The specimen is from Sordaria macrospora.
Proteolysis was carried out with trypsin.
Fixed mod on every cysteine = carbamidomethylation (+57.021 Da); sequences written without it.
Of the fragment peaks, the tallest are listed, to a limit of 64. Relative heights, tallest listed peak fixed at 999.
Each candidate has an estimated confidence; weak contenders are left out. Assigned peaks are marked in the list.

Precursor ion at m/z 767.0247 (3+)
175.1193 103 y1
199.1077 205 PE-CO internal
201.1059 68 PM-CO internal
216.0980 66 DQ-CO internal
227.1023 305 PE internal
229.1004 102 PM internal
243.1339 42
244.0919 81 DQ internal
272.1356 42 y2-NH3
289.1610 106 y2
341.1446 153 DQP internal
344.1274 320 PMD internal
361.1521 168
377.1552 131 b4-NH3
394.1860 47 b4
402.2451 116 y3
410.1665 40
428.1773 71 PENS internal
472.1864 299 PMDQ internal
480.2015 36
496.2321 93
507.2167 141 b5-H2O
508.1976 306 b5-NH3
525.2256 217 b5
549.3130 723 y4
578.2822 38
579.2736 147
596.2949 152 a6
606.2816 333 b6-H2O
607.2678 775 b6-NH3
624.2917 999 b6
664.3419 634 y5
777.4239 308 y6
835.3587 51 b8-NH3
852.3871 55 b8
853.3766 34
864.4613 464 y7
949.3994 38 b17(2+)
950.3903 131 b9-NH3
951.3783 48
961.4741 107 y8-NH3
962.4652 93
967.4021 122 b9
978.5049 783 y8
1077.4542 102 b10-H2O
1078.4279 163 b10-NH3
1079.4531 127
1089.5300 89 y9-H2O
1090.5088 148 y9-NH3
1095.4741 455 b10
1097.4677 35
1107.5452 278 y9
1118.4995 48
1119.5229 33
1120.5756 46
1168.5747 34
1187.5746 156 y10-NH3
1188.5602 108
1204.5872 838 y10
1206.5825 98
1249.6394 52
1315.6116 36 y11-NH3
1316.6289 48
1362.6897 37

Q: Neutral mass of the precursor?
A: 2298.052 Da, which is the difference m/z − 1.00728 multiplied by 3.

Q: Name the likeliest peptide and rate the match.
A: QAGHMVPMDQPENSLDFLNR
Match confidence: 0.99
Lower-ranked matches: none close

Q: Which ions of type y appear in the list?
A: y1, y2, y3, y4, y5, y6, y7, y8, y9 and y10.

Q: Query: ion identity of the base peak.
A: At m/z 624.2917: b6, corresponding to the first 6 residues (QAGHMV), charge 1+.

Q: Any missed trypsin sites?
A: None.

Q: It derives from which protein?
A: Carboxypeptidase (SMACR_01911, A0A8S8ZX07), residues 526 to 545.